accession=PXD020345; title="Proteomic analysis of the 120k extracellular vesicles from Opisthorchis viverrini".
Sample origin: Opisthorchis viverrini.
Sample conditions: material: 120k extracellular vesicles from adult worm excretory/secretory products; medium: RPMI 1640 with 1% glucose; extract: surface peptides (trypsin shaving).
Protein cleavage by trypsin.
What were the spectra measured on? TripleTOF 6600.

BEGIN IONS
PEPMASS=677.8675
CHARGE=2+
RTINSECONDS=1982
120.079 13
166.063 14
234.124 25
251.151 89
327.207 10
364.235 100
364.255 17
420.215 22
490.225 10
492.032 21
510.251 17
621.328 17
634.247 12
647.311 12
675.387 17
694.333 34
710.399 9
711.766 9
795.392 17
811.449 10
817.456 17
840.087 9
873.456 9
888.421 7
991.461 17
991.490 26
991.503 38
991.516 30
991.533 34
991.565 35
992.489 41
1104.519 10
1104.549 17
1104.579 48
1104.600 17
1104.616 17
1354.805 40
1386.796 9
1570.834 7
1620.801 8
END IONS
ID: IHLPVDFITGDK, 0.99
Modified residues: none | Chemical formula: C63H99N15O18 | Calculated mass: 1353.7293 Da | Matched intensity: 36% | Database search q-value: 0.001 | Precursor neutral mass: 1353.720 Da | Order not fixed by the main ion series: P4-V5, F7-I8, T9-K12
Fragment ions:
  120.079 immonium F
  251.151 b2
  364.235 b3
  420.215 y4
  621.328 y11(2+)
  675.387 b6
  795.392 y7
  991.503 y9
  1104.600 y10